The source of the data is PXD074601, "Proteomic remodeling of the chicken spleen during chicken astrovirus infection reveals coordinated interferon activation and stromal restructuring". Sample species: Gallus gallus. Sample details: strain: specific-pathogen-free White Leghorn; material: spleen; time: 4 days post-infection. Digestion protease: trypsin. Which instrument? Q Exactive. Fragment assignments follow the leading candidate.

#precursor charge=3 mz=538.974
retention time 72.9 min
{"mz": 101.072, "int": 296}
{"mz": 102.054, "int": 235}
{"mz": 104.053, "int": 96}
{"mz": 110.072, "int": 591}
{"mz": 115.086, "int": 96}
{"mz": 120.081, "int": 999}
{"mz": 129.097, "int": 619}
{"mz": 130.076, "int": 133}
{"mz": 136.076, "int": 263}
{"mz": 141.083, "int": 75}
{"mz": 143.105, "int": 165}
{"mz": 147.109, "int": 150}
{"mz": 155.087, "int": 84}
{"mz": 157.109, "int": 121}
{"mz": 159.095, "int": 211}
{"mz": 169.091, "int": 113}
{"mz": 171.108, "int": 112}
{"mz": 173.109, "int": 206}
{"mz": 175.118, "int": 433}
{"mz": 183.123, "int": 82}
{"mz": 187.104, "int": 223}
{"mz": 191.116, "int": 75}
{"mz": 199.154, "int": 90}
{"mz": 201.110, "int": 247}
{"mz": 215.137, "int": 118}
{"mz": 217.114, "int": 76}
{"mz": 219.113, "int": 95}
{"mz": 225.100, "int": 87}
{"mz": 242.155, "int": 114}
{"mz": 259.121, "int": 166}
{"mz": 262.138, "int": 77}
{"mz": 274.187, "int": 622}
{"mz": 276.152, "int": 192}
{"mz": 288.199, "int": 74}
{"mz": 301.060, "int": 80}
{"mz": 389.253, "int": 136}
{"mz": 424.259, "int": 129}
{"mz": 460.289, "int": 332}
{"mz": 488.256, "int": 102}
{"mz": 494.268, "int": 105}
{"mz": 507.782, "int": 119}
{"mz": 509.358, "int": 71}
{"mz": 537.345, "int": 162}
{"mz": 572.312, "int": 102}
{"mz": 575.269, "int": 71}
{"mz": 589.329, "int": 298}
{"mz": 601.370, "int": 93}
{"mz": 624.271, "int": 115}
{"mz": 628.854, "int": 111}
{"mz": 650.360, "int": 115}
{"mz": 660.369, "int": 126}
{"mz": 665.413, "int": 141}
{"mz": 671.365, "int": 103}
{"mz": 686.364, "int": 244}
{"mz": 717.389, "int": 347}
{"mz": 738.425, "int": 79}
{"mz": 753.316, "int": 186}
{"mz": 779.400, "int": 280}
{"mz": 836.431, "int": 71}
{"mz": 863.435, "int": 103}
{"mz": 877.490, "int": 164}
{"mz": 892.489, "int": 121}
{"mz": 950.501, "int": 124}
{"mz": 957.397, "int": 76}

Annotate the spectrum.
101.072  immonium Q
110.072  immonium H
157.109  y1-H2O
175.118  y1
274.187  y2
424.259  b4
507.782  b9++
509.358  a5
537.345  b5
601.370  y5
665.413  b6
671.365  b12++
738.425  y6
836.431  y7-NH3
877.490  b8
950.501  y8

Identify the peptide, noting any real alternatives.
RGPILQPDHLVDVR (99%)

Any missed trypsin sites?
1, namely after R1.

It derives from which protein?
Oxysterol-binding protein (OSBPL11, A0A8V0ZEV4), residues 193 to 206.